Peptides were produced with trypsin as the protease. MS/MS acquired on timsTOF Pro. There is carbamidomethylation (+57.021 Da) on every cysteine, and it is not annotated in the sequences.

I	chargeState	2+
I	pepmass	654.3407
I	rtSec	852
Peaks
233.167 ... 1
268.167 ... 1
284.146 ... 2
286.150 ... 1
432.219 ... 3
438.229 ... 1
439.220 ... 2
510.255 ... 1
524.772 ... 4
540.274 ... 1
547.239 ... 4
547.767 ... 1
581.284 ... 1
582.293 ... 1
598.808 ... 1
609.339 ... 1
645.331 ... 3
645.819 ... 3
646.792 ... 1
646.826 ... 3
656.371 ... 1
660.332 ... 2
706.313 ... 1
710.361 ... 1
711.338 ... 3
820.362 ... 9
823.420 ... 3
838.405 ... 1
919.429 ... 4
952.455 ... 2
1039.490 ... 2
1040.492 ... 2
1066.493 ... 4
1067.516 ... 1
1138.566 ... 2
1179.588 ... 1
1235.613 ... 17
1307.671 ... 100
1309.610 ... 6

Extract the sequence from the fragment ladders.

At charge 2+, a precursor m/z of 654.3407 gives a neutral mass of 1306.667 Da.

The y ions, taken from the C-terminus, build up from water plus a proton (19.018):
y 432.219: +413.201 = a gap, not read here
y 547.239: +115.020 = D
y 660.332: +113.093 = L/I
y 820.362: +160.030 = C(+57.02)
y 919.429: +99.067 = V
y 1066.493: +147.064 = F
y 1179.588: +113.095 = L/I
Subtracting the last y ion from MH+: 128.09 = K

Partial sequence: KLFVCLD<gap 413.201>. L is written for L/I.

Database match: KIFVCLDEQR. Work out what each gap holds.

The gap of 413.201 is EQR, calculated 413.202.
Calculated mass 1306.670 Da; observed 1306.667 Da.

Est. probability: 99%
Matched peaks:
- 286.150: y2-17
- 432.219: y3
- 547.239: y4
- 581.284: y9-18^2+
- 645.331: precursor-18^2+
- 660.332: y5
- 820.362: y6
- 919.429: y7
- 1066.493: y8
- 1179.588: y9
- 1307.671: precursor